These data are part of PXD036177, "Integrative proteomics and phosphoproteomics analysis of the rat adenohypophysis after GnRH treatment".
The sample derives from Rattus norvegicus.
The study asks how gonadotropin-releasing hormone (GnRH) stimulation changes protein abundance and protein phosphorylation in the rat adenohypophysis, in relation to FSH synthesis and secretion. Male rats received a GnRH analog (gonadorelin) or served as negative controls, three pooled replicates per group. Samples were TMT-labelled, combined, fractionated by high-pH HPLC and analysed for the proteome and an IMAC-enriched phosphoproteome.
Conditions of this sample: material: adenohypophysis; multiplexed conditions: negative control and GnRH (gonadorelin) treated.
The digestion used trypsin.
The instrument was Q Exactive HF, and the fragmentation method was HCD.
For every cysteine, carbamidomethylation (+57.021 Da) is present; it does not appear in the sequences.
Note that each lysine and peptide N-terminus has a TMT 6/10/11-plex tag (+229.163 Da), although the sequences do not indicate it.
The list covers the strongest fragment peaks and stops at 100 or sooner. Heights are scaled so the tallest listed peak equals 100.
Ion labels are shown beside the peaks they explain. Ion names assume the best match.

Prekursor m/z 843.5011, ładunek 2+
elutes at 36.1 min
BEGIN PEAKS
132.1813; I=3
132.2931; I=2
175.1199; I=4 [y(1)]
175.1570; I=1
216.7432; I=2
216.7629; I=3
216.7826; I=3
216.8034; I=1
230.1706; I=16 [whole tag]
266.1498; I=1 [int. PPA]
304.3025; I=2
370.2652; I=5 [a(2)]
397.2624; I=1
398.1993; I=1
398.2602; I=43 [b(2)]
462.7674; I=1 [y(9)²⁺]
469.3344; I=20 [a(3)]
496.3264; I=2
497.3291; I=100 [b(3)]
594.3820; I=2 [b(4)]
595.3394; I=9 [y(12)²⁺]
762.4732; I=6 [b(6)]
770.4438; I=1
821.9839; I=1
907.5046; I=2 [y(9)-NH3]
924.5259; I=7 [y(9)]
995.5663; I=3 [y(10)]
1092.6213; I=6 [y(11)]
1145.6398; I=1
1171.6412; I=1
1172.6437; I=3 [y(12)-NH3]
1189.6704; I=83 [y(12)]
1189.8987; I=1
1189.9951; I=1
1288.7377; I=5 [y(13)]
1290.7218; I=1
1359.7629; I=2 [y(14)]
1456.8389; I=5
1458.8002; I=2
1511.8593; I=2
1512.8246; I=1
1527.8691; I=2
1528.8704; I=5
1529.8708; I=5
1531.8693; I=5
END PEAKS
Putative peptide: PAVPPAPGPGQVTLR (very strong, 99%)
Modified residues: only the fixed ones
Calculated monoisotopic mass: 1684.9827 Da
Error: +2.9 ppm
Share of listed intensity explained: 85%
Backbone bonds with an ion: 7 of 14
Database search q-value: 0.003
Source protein: Synaptic vesicle membrane protein VAT-1 homolog (Vat1, Q3MIE4)
Position in protein: 79-93
Protein's organism: Rattus norvegicus
Residues the ladder does not order: P7-L14